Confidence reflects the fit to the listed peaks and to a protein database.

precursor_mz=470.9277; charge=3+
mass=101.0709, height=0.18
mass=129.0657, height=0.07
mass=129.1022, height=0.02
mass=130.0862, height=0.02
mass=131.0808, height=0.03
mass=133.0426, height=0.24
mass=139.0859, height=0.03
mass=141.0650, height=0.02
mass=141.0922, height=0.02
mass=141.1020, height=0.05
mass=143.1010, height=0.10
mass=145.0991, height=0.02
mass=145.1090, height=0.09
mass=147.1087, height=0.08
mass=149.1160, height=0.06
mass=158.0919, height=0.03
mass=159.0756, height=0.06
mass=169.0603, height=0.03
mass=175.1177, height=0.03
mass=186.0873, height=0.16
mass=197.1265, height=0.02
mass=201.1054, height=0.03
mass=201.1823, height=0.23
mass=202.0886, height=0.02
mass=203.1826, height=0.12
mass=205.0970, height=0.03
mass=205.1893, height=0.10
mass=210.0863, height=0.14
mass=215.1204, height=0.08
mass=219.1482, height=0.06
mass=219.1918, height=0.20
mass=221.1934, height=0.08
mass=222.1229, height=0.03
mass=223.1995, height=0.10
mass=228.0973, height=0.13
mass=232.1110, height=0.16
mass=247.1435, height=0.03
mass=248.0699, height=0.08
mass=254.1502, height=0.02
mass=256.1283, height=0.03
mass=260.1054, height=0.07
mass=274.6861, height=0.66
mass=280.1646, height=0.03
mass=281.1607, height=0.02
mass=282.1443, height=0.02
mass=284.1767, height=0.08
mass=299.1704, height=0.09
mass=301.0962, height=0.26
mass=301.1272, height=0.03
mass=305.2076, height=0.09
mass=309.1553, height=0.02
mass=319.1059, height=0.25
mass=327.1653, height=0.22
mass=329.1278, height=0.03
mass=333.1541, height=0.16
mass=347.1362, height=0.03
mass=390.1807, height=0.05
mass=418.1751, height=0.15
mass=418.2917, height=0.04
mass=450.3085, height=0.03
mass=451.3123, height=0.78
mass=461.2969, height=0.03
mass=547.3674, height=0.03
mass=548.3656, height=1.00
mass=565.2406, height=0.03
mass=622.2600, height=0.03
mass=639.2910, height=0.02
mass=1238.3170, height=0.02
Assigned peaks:
451.3123 y1
548.3656 y2
274.6861 y2^2+
159.0756 b2
319.1059 b3
418.1751 b4
565.2406 b5
622.2600 b6
141.0650 b2-H2O
301.0962 b3-H2O
131.0808 a2
390.1807 a4
158.0919 int(GQ-CO)
186.0873 int(GQ)
205.0970 int(FG)
219.1482 int(VF-CO)
232.1110 int(C[Carbamidomethyl]V-CO)
247.1435 int(VF)
248.0699 int(SC[Carbamidomethyl])
260.1054 int(C[Carbamidomethyl]V)
299.1704 int(GQL)
329.1278 int(SC[Carbamidomethyl]V-H2O)
333.1541 int(FGQ)
347.1362 int(SC[Carbamidomethyl]V)
101.0709 imm(Q)
133.0426 imm(C(cam))
Match: ASC[Carbamidomethyl]VFGQLPK[iTRAQ8plex]
Certainty: almost certain
Other candidates: nothing close
Modifications: carbamidomethylation on C3 and an iTRAQ 8-plex tag on K10; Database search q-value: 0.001; Source protein: glutathione transferase (gstp2, A0A1W5IIS3); Organism: Ctenopharyngodon idella

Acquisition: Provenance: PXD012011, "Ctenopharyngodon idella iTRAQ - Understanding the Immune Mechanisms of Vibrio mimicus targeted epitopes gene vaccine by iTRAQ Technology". Organism: Ctenopharyngodon idella. Proteolysis was carried out with trypsin. The instrument in this experiment was Q Exactive.